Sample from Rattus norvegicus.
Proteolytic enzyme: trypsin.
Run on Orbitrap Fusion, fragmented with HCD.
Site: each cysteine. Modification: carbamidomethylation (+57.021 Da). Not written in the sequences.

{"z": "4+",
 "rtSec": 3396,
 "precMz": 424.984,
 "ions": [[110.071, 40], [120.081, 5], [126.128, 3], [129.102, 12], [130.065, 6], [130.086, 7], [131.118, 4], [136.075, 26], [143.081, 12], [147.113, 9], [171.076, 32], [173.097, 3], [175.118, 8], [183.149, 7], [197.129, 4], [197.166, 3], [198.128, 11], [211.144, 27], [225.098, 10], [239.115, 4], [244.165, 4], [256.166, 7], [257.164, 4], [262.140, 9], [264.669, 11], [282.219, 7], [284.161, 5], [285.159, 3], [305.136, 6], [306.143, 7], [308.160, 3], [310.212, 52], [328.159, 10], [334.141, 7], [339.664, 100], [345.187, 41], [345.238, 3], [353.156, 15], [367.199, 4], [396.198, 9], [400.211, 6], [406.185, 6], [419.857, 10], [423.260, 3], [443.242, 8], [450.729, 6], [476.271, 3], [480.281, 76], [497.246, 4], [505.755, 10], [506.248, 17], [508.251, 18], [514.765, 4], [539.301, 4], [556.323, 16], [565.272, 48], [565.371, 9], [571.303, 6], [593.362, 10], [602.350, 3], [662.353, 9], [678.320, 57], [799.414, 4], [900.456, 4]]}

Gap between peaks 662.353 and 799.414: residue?
With a residue mass of 137.059, histidine (H) matches the gap of 137.061.

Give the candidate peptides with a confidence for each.
KQWLLQTHWTLDK
Confidence: almost certain, 99%

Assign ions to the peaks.
147.113,y(1)
262.140,y(2)
476.271,y(4)
662.353,y(5)
799.414,y(6)
400.211,y(6)^2+
900.456,y(7)
450.729,y(7)^2+
514.765,y(8)^2+
571.303,y(9)^2+
257.164,b(2)
443.242,b(3)
556.323,b(4)
129.102,y(1)-H2O
130.086,y(1)-NH3
505.755,y(8)-H2O^2+
506.248,y(8)-NH3^2+
120.081,b(2)-H2O^2+
539.301,b(4)-NH3
110.071,immonium H